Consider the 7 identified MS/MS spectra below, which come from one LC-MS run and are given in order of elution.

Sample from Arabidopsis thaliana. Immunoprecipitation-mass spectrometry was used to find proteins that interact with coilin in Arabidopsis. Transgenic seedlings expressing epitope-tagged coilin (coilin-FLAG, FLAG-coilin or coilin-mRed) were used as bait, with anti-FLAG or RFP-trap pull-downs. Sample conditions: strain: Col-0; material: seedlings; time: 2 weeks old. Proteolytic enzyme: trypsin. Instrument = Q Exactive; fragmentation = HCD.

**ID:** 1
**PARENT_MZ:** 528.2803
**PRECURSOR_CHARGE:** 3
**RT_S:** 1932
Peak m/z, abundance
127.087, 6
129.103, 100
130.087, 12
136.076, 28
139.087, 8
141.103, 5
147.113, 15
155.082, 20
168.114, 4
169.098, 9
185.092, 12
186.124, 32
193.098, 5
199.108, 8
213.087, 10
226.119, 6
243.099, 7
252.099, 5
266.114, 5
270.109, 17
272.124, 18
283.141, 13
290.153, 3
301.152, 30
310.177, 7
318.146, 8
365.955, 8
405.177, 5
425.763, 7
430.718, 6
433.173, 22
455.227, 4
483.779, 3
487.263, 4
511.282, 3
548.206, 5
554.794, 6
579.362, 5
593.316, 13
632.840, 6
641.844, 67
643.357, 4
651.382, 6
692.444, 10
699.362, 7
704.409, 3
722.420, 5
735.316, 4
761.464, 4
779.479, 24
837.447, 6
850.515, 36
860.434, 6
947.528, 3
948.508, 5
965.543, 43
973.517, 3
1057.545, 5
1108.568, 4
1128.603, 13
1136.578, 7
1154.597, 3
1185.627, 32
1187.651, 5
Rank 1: GKDPGYDASLRLYK 99%
Ion assignments: {"127.087": "int PG-CO", "129.103": "y1-H2O", "130.087": "y1-NH3", "136.076": "imm. Y", "147.113": "y1", "155.082": "int PG", "168.114": "b2-H2O", "169.098": "b2-NH3", "185.092": "int DP-CO", "186.124": "b2", "213.087": "int DP", "270.109": "int DPG", "283.141": "b3-H2O", "301.152": "b3", "310.177": "y2", "318.146": "int PGY", "425.763": "y7(2+)", "433.173": "int DPGY", "455.227": "b5", "579.362": "y4", "593.316": "y10(2+)", "632.840": "y11-H2O(2+)", "641.844": "y11(2+)", "692.444": "y5", "699.362": "y12(2+)", "761.464": "y6-H2O", "779.479": "y6", "850.515": "y7", "947.528": "y8-H2O", "948.508": "y8-NH3", "965.543": "y8", "1128.603": "y9", "1185.627": "y10"}

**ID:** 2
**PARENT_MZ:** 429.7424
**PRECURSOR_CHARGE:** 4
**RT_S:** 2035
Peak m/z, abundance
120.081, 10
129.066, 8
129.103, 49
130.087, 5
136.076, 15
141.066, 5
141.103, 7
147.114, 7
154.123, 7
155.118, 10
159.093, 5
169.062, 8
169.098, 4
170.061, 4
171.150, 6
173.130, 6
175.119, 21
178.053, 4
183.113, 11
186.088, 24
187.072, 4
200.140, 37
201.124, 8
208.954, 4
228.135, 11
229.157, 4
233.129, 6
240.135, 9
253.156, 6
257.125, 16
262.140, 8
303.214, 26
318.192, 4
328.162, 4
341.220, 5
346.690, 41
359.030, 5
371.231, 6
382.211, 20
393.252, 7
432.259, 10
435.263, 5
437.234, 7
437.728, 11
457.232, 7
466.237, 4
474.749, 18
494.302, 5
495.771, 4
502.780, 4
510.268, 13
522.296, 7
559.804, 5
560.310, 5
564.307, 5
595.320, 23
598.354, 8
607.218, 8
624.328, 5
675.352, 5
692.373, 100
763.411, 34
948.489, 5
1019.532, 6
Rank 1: NLIKEVAGQAPYEKR 99%
Ion assignments: {"129.066": "int AG", "136.076": "imm. Y", "141.103": "int AP-CO", "169.098": "int AP", "175.119": "y1", "186.088": "int GQ", "200.140": "a2", "228.135": "b2", "257.125": "int AGQ", "303.214": "y2", "328.162": "int AGQA", "341.220": "b3", "346.690": "y5(2+)", "371.231": "int IKE", "382.211": "y6(2+)", "432.259": "y3", "437.234": "y7-H2O(2+)", "437.728": "y7-NH3(2+)", "466.237": "y8-NH3(2+)", "474.749": "y8(2+)", "510.268": "y9(2+)", "559.804": "y10(2+)", "560.310": "y10(2+) iso1", "595.320": "y4", "598.354": "b5", "624.328": "y11(2+)", "675.352": "y5-NH3", "692.373": "y5", "763.411": "y6", "948.489": "y8", "1019.532": "y9"}

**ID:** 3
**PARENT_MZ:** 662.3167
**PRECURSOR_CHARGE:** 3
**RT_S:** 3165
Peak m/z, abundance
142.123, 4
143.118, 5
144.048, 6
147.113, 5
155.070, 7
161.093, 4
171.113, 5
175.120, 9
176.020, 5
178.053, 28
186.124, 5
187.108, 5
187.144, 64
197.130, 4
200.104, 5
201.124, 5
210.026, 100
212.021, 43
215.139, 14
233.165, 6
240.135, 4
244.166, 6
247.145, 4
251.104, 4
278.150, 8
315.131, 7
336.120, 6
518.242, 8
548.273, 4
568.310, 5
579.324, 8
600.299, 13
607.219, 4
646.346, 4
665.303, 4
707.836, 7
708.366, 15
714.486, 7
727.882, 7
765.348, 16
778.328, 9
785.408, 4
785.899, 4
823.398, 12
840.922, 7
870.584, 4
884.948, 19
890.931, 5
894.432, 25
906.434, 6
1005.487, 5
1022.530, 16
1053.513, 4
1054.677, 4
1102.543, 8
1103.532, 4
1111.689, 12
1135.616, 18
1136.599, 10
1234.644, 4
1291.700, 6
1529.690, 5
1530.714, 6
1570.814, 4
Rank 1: SREEFEKFVFDDPPTAA 90%
Protein: Protein AIG2 B (AIG2B, Q9MBH2)
Ion assignments: {"161.093": "y2", "518.242": "b8-H2O(2+)", "707.836": "b11(2+)", "765.348": "b12(2+)", "778.328": "b6", "906.434": "b7", "1053.513": "b8", "1529.690": "b12"}

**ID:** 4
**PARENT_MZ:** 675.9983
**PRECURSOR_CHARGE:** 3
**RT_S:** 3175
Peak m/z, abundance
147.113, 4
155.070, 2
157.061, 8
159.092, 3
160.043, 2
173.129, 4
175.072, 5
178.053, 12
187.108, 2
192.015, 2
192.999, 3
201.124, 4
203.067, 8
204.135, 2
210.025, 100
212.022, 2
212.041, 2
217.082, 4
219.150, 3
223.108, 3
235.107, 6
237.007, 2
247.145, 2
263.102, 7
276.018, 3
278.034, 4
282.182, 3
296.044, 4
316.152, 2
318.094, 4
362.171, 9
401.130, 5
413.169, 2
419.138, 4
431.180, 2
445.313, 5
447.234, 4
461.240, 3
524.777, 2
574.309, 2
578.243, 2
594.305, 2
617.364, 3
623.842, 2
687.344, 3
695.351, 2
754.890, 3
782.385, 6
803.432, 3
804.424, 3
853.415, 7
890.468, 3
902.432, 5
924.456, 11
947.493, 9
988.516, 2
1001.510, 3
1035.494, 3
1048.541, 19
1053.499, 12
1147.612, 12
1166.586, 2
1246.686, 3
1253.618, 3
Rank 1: SDDTVDFVVTGSWGDKAVK 99%
Ion assignments: {"147.113": "y1", "159.092": "imm. W", "175.072": "a2", "203.067": "b2", "316.152": "int DTV", "318.094": "b3", "362.171": "int VDF", "401.130": "b4-H2O", "419.138": "b4", "431.180": "int DDTV", "445.313": "y4", "461.240": "int VDFV", "524.777": "y10(2+)", "574.309": "y11(2+)", "617.364": "y6", "623.842": "y12(2+)", "754.890": "y14(2+)", "803.432": "y7", "804.424": "y15(2+)", "890.468": "y8", "947.493": "y9", "1048.541": "y10", "1147.612": "y11", "1246.686": "y12"}
Probable second peptide in the scan: VSIEAASTFGWGK/2 at m/z 676.84, with b2 187.108, y2 204.135, y4 447.234, y5 594.305, y6 695.351, y7 782.385, y8 853.415, y9 924.456, y10 1053.499, y11 1166.586, y12 1253.618

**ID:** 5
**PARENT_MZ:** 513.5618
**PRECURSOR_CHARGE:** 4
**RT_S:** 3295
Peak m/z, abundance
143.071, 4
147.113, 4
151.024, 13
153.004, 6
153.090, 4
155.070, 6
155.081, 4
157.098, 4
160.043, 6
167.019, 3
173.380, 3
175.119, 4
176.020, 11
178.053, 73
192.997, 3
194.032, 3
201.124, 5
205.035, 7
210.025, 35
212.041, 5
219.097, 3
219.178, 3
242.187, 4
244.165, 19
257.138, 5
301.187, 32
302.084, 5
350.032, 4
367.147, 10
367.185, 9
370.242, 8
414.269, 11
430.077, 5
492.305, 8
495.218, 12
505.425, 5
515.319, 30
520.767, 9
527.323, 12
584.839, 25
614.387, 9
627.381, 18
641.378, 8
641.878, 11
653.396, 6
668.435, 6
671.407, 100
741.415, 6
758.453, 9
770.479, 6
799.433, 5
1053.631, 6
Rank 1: KLQTGVNKLADLVGVTLGPK 99%
Ion assignments: {"147.113": "y1", "155.081": "int GP", "157.098": "int GV", "201.124": "int VT", "242.187": "b2", "244.165": "y2", "301.187": "y3", "370.242": "b3", "414.269": "y4", "515.319": "y5", "527.323": "b10(2+)", "584.839": "b11(2+)", "614.387": "y6", "627.381": "b6", "641.378": "b12(2+)", "641.878": "b12(2+) iso1", "653.396": "y7-H2O", "671.407": "y7", "741.415": "b7", "770.479": "y8", "1053.631": "b10"}

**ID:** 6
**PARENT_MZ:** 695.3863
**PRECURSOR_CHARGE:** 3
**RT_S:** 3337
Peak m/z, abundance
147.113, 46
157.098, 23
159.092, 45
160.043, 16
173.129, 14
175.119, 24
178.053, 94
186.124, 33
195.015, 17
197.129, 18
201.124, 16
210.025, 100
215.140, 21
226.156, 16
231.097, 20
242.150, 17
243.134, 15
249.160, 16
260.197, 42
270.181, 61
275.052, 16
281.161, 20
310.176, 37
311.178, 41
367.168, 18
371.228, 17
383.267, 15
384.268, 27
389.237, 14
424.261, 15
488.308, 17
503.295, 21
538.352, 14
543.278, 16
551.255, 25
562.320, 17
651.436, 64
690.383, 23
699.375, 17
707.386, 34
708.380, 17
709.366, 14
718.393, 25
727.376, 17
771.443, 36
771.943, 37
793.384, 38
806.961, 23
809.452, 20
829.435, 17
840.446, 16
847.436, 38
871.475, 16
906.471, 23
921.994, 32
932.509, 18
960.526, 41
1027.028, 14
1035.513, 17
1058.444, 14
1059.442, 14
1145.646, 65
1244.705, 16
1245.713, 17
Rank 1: (ac)-AKTEAPSLVGKLETEVEIK 98%
Ion assignments: {"147.113": "y1", "242.150": "b2", "260.197": "y2", "270.181": "int LVG", "371.228": "y3-H2O", "389.237": "y3", "488.308": "y4", "543.278": "b5", "718.393": "y6", "771.443": "y14(2+)", "771.943": "y14(2+) iso1", "806.961": "y15(2+)", "829.435": "y7-H2O", "840.446": "b8", "847.436": "y7", "871.475": "y16(2+)", "921.994": "y17(2+)", "960.526": "y8", "1145.646": "y10", "1244.705": "y11", "1245.713": "y11 iso1"}

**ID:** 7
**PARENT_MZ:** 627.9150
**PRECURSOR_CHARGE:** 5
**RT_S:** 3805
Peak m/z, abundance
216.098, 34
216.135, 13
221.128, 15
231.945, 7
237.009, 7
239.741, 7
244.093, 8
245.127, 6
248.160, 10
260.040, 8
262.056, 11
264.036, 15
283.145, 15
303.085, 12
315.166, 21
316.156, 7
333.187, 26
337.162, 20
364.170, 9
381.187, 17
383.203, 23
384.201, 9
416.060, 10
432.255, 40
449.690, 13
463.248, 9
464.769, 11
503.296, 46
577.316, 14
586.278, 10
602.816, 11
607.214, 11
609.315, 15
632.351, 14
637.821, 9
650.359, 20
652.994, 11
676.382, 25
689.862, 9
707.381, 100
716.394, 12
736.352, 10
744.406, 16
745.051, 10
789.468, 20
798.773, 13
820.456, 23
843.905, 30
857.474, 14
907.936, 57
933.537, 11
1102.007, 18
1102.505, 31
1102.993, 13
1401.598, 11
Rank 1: SQVVKEGYTIHGNTGDQWSDLLGFAVASR 90%
Ion assignments: {"216.098": "b2", "244.093": "int DQ", "245.127": "y2-NH3", "315.166": "b3", "316.156": "y3-NH3", "333.187": "y3", "432.255": "y4", "503.296": "y5", "632.351": "y6-H2O", "650.359": "y6", "707.381": "y7", "820.456": "y8", "843.905": "b16(2+)", "907.936": "b17(2+)", "933.537": "y9", "1102.007": "b20(2+)", "1102.505": "b20(2+) iso1"}